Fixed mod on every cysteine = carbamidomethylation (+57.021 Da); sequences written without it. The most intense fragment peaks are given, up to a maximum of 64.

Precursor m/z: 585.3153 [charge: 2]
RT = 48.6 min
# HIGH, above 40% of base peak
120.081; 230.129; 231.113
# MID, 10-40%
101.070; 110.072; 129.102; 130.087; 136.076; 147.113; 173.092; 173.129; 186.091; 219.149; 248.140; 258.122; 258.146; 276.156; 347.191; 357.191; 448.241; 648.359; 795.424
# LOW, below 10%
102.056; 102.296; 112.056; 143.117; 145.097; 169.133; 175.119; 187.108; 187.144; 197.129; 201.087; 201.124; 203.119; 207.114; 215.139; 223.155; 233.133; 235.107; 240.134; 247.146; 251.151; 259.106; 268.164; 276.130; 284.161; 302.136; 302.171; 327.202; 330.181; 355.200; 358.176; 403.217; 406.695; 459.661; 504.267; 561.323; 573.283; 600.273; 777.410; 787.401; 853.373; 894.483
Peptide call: QFVFSITAEK
P(correct): 0.99
Mods: none | Formula: C55H84N12O16 | Theoretical neutral mass: 1168.6128 Da | Precursor error: +2.8 ppm | Protein match: Late competence development protein ComFB (TPE_2529, S6A514) | Protein positions: 174-183 | Residues whose order the peaks leave open: Q1-F2
Annotated peaks:
m/z 101.07: a1
m/z 102.06: imm E
m/z 120.08: imm F
m/z 129.10: y1-H2O
m/z 130.09: y1-NH3
m/z 145.10: int(TA-CO)
m/z 147.11: y1
m/z 173.09: int(TA)
m/z 173.13: int(SI-CO)
m/z 187.14: int(IT-CO)
m/z 197.13: int(IT-H2O)
m/z 201.09: int(AE)
m/z 201.12: int(SI)
m/z 207.11: int(FS-CO)
m/z 215.14: int(IT)
m/z 219.15: int(FV-CO)
m/z 235.11: int(FS)
m/z 247.15: int(FV)
m/z 248.14: a2
m/z 258.12: b2-H2O
m/z 258.15: y2-H2O
m/z 259.11: b2-NH3
m/z 276.13: b2
m/z 276.16: y2
m/z 284.16: int(SIT-H2O)
m/z 302.14: int(TAE)
m/z 302.17: int(SIT)
m/z 347.19: y3
m/z 357.19: b3-H2O
m/z 358.18: b3-NH3
m/z 448.24: y4
m/z 504.27: b4-H2O
m/z 561.32: y5
m/z 648.36: y6
m/z 777.41: y7-H2O
m/z 795.42: y7
m/z 894.48: b8

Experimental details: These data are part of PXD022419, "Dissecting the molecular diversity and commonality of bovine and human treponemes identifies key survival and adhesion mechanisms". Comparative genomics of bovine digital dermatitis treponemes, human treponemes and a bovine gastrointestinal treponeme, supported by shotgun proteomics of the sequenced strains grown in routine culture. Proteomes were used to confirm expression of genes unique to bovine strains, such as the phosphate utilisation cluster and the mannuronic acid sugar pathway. Experimental condition: organism: Treponema pedis; material: cell pellet. The peptides result from digestion with trypsin. Recorded on Q Exactive.